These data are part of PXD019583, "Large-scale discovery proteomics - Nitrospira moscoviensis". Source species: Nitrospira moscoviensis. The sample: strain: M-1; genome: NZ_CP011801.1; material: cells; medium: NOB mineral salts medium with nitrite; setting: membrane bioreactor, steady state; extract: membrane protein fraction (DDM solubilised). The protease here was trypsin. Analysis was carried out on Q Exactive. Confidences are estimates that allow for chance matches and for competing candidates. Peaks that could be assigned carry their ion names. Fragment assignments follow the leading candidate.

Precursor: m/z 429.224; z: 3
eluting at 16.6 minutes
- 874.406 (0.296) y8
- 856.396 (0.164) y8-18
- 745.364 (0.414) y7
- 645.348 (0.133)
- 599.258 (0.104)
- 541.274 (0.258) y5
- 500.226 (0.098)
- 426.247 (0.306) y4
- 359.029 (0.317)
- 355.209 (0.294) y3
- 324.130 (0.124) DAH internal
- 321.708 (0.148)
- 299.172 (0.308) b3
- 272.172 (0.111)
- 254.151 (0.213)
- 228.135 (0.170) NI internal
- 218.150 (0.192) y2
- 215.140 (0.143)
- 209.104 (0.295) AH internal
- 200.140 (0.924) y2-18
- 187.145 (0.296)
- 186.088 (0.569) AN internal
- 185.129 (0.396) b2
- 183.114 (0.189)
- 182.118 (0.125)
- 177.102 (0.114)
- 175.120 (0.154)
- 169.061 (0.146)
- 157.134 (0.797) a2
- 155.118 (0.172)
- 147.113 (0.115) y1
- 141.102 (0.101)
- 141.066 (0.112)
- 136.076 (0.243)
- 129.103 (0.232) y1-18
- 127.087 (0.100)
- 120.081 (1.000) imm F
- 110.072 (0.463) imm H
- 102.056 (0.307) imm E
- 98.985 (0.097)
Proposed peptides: {"LANIEGFDAHAK": "99%"}
Molecular formula: C57H88N16O18 | Matched intensity: 71% | Bonds covered: 9 of 11 | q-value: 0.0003 | Taxon: Nitrospira moscoviensis | Measured neutral mass: 1284.650 Da | Residues the ladder does not order: L1-A2, G6-F7